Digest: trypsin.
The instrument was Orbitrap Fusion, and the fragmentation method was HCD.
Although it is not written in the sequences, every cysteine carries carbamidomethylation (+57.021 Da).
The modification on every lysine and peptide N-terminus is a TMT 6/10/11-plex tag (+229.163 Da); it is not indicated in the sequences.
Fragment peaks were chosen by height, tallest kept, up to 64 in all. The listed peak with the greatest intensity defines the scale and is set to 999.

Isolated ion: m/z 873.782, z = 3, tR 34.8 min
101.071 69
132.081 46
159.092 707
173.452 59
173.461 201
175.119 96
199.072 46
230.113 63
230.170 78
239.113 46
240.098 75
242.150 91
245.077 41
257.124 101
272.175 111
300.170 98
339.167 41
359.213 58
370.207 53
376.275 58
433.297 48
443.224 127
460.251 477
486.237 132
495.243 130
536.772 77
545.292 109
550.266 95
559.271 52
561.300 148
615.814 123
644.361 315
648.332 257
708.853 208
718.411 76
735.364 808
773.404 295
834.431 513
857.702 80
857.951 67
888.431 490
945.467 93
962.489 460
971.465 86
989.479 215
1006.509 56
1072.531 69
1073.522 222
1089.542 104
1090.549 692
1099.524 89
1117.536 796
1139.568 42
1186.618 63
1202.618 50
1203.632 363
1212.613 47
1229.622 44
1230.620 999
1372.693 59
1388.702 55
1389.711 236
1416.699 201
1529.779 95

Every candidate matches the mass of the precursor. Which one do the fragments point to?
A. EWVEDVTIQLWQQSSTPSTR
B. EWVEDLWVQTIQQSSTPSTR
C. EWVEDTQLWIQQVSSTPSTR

The answer is C.

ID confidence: near certain, 99%
Explained peaks: 101.071 imm Q, 159.092 imm W, 175.119 y1, 230.113 TQ internal, 230.170 cleaved tag, 242.150 QL internal, 245.077 ED internal, 257.124 QQ internal, 272.175 LW-CO internal, 300.170 LW internal, 359.213 b1, 370.207 IQQ internal, 443.224 y4-NH3, 460.251 y4, 536.772 y10-H2O²⁺, 545.292 b2, 561.300 y5, 644.361 b3, 648.332 y6, 735.364 y7, 773.404 b4, 834.431 y8, 888.431 b5, 945.467 y9-NH3, 962.489 y9, 971.465 b6-H2O, 989.479 b6, 1072.531 y10-H2O, 1073.522 y10-NH3, 1089.542 a7, 1090.549 y10, 1099.524 b7-H2O, 1117.536 b7, 1202.618 a8, 1203.632 y11, 1212.613 b8-H2O, 1230.620 b8, 1372.693 y12-NH3, 1388.702 a9, 1389.711 y12, 1416.699 b9, 1529.779 b10